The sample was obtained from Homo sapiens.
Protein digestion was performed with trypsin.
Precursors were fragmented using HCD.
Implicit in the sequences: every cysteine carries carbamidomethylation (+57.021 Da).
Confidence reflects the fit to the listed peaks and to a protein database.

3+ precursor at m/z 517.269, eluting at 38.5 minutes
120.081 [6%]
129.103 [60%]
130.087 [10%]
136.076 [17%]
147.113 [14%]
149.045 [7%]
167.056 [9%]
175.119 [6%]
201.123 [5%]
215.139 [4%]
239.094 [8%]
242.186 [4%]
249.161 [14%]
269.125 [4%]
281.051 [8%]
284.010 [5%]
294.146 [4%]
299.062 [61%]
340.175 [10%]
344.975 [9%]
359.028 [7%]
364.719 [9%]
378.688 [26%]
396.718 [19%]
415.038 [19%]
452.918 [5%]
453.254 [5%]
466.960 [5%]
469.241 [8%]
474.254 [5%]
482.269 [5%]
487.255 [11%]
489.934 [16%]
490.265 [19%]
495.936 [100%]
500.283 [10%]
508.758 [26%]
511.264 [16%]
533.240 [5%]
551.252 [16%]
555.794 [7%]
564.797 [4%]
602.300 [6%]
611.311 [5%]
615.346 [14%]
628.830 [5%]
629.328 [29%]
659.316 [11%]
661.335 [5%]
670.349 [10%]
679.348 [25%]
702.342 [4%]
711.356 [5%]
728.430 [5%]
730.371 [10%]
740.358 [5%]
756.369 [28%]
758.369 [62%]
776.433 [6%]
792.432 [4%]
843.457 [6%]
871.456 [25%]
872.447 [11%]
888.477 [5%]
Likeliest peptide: ERLTEELKEQM[Oxidation]K
Assignment confidence: 0.99
Modified residues: oxidation on M11
Elemental formula: C64H112N18O24S
Theoretical neutral mass: 1548.7818 Da
Intensity explained: 57%
Cleavages seen: 9 of 11
Source protein: Structural maintenance of chromosomes protein 1A (SMC1A, Q14683)
Protein's organism: Homo sapiens
Neutral mass: 1548.785 Da
Peak identities:
120.081 [6%] <unknown>
129.103 [60%] <y(1)-H2O>
130.087 [10%] <y(1)-NH3>
136.076 [17%] <unknown>
147.113 [14%] <y(1)>
149.045 [7%] <unknown>
167.056 [9%] <unknown>
175.119 [6%] <unknown>
201.123 [5%] <unknown>
215.139 [4%] <unknown>
239.094 [8%] <unknown>
242.186 [4%] <unknown>
249.161 [14%] <unknown>
269.125 [4%] <b(2)-NH3>
281.051 [8%] <unknown>
284.010 [5%] <unknown>
294.146 [4%] <y(2)>
299.062 [61%] <unknown>
340.175 [10%] <y(5)²⁺>
344.975 [9%] <unknown>
359.028 [7%] <unknown>
364.719 [9%] <y(6)-CH4SO²⁺>
378.688 [26%] <unknown>
396.718 [19%] <y(6)²⁺>
415.038 [19%] <unknown>
452.918 [5%] <unknown>
453.254 [5%] <unknown>
466.960 [5%] <unknown>
469.241 [8%] <unknown>
474.254 [5%] <y(11)³⁺>
482.269 [5%] <b(4)-H2O>
487.255 [11%] <y(4)-CH4SO>
489.934 [16%] <unknown>
490.265 [19%] <unknown>
495.936 [100%] <precursor-CH4SO³⁺>
500.283 [10%] <b(4)>
508.758 [26%] <unknown>
511.264 [16%] <precursor-H2O³⁺>
533.240 [5%] <y(4)-H2O>
551.252 [16%] <y(4)>
555.794 [7%] <b(9)-H2O²⁺>
564.797 [4%] <b(9)²⁺>
602.300 [6%] <unknown>
611.311 [5%] <b(5)-H2O>
615.346 [14%] <y(5)-CH4SO>
628.830 [5%] <b(10)²⁺>
629.328 [29%] <b(5)>
659.316 [11%] <unknown>
661.335 [5%] <y(5)-H2O>
670.349 [10%] <unknown>
679.348 [25%] <y(5)>
702.342 [4%] <b(11)²⁺>
711.356 [5%] <unknown>
728.430 [5%] <y(6)-CH4SO>
730.371 [10%] <a(6)>
740.358 [5%] <b(6)-H2O>
756.369 [28%] <unknown>
758.369 [62%] <b(6)>
776.433 [6%] <unknown>
792.432 [4%] <y(6)>
843.457 [6%] <a(7)>
871.456 [25%] <b(7)>
872.447 [11%] <unknown>
888.477 [5%] <unknown>